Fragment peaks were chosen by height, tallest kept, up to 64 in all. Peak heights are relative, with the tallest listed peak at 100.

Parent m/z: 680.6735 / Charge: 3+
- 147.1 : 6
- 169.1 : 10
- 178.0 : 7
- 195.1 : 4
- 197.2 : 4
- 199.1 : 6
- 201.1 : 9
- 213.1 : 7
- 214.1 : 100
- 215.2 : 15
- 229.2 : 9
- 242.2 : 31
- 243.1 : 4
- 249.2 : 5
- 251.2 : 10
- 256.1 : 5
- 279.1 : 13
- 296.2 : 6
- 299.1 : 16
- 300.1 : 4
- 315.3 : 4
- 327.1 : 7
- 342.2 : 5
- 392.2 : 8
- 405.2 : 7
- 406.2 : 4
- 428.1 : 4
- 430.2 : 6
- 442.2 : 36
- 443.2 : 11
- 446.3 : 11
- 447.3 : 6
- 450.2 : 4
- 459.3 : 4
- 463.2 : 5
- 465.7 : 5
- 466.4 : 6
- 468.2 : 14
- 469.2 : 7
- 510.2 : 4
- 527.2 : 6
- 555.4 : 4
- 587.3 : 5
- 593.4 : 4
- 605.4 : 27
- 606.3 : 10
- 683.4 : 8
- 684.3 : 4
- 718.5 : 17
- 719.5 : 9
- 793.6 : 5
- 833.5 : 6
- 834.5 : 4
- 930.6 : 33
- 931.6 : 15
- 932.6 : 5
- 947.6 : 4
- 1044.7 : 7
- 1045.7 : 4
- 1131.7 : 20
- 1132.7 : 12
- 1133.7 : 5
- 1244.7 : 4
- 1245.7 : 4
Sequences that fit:
1) (cam)-ALYYDLISNPDIHGTYK: medium, 75%
2) none of these: very low, 25%
Precursor neutral mass: 2038.999 Da
Fragment annotation: y1 = 147.1, a2 = 214.1, b2 = 242.2, b3 = 405.2, y4-H2O = 450.2, y8 2+ = 465.7, y4 = 468.2, y5-H2O = 587.3, y5 = 605.4, y5 M+1 = 606.3, b5 = 683.4, b5 M+1 = 684.3, y6 or b12 2+ = 718.5, y7 = 833.5, y7 M+1 = 834.5, y8 = 930.6, y8 M+1 = 931.6, y9 = 1044.7, y9 M+1 = 1045.7, y10 = 1131.7, y10 M+1 = 1132.7, y11 = 1244.7, y11 M+1 = 1245.7

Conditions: Digestion: trypsin. Fragmented using HCD. Fragment m/z values are accurate only to about 0.5.